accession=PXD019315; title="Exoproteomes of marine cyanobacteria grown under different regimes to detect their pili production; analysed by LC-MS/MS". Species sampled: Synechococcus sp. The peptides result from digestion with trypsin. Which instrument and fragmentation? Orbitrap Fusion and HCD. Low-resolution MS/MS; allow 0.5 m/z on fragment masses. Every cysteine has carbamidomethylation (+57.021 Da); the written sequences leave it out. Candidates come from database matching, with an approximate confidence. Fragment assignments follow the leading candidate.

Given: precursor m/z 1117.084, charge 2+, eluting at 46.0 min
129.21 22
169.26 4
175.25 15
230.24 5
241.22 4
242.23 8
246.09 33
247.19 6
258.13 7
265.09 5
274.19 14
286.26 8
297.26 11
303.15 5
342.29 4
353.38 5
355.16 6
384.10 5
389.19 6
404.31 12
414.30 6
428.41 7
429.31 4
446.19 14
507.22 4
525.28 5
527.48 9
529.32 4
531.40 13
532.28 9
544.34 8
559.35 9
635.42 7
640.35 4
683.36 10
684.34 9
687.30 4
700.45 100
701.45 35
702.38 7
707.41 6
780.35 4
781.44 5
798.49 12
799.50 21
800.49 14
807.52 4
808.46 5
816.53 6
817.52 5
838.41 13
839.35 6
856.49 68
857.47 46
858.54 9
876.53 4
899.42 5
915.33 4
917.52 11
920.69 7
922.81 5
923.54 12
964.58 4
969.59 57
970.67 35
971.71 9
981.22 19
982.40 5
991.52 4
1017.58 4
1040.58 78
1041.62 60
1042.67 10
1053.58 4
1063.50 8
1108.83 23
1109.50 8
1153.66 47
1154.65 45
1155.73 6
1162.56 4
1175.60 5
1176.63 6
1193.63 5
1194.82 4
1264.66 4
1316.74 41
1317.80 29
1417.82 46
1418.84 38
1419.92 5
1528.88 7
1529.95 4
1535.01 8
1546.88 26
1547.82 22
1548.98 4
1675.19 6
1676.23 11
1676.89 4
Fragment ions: 175.25 is y1 +R | 404.31 is y4 +SAA | 532.28 is y5 +Q | 700.45 is y7 +PA | 799.50 is y8 +V | 856.49 is y9 +G | 969.59 is y10 +L | 1040.58 is y11 +A | 1153.66 is y12 +I | 1316.74 is y13 +Y | 1417.82 is y14 +T | 1546.88 is y15 +E | 274.19 is b2 +CL | 389.19 is b3 +N[+0.9840] | 446.19 is b4 +G | 559.35 is b5 +L | 687.30 is b6 +K | 816.53 is b7 +E | 917.52 is b8 +T | 1193.63 is b10 +YI | 1264.66 is b11 +A | 683.36 is y7-NH3 | 781.44 is y8-H2O | 1528.88 is y15-H2O | 798.49 is b7-H2O | 899.42 is b8-H2O | 1063.50 is b9-NH3 | 1175.60 is b10-H2O | 1176.63 is b10-NH3 | 531.40 is a5 | 246.09 is a2 or y2 | 838.41 is y9-H2O or y16^2 | 701.45 is y7 M+1 | 800.49 is y8 M+1 | 857.47 is y9 M+1 | 970.67 is y10 M+1 | 1041.62 is y11 M+1 | 1194.82 is b10 M+1 | 1317.80 is y13 M+1 | 1418.84 is y14 M+1 | 1529.95 is y15-H2O M+1 | 1547.82 is y15 M+1
Possible peptides:
  CLN[+0.9840]GLKETYIALGVPAQSAAR (98%)
Chemical formula: C97H161N27O31S; Matched intensity: 70%; Bond coverage: 16 of 20; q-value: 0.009; Neutral mass: 2232.153 Da